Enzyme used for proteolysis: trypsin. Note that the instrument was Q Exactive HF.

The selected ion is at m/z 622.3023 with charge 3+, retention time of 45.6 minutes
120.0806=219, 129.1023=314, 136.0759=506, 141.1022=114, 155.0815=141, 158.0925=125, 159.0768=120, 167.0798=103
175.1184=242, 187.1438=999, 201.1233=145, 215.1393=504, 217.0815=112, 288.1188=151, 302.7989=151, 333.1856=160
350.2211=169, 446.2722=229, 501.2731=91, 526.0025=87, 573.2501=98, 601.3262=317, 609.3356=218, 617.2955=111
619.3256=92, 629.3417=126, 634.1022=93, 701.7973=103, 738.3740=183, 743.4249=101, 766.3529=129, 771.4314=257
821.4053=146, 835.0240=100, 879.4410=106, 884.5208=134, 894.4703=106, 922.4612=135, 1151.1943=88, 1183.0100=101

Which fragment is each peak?
y1 175.1184, y3 333.1856, y4 446.2722, y5 609.3356, y6 738.3740, b3 350.2211, b6 619.3256, b7 766.3529, b8 879.4410, y1-NH3 158.0925, y8-CH4SO 922.4612, imm. Y 136.0759

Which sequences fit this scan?
VLHPGDM[Oxidation]ITM[Oxidation]EYIASR (confidence 99%)

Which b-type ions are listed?
b3, b6, b7 and b8.

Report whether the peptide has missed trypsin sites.
No site was missed.

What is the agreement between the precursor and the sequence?
Theoretical m/z = 622.3026, thus error = -0.4 ppm.